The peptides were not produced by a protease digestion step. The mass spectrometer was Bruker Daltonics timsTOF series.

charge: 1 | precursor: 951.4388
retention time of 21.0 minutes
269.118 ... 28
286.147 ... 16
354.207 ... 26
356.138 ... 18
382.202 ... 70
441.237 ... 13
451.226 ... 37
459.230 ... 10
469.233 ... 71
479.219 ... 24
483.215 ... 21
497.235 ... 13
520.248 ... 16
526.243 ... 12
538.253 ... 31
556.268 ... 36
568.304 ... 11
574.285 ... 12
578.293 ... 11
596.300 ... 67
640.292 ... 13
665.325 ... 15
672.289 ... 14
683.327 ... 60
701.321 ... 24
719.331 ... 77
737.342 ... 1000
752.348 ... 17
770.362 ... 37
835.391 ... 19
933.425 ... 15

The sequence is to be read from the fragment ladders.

The neutral mass is 950.432 Da for the 1+ precursor at m/z 951.4388.

y series, reading in from the C-terminus, initial value water plus a proton (19.018):
y2 269.118: +250.100 = tentatively S + Y, order unknown
y3 356.138: +87.020 = S
y4 469.233: +113.095 = L/I
y5 526.243: +57.010 = G
y(n) 640.292: +114.049 = a mass that would fit N, or G + G
y(n) 737.342: +97.050 = P
From the final y ion to the full peptide (MH+): 214.10 = tentatively D + V, order unknown

From the N-terminus, the b series, with one proton (1.007) as its origin:
b(n) 483.215: +482.208 = residues left unassigned
b(n) 596.300: +113.085 = L/I
b(n) 683.327: +87.027 = S
b(n) 770.362: +87.035 = S
What is left from the last b ion to MH+ less water: 163.07 = Y

Partial sequence: <214.10>P<114.049>GLSSY. Read L as L or I.

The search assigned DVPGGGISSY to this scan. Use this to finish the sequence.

- DV: calculated 214.095, observed 214.10
- GG: calculated 114.043, observed 114.049
Calculated mass 950.435 Da; observed 950.432 Da.

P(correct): 0.99
Fragment annotation: y2 +SY = 269.118 | y3 +S = 356.138 | y4 +I = 469.233 | y5 +G = 526.243 | y7 +GG = 640.292 | y8 +P = 737.342 | b6 = 483.215 | b7 +I = 596.300 | b8 +S = 683.327 | b9 +S = 770.362 | y8-H2O = 719.331 | b7-H2O = 578.293 | b8-H2O = 665.325 | b9-H2O = 752.348 | a7 = 568.304 | p-H2O = 933.425 | PGGGI internal = 382.202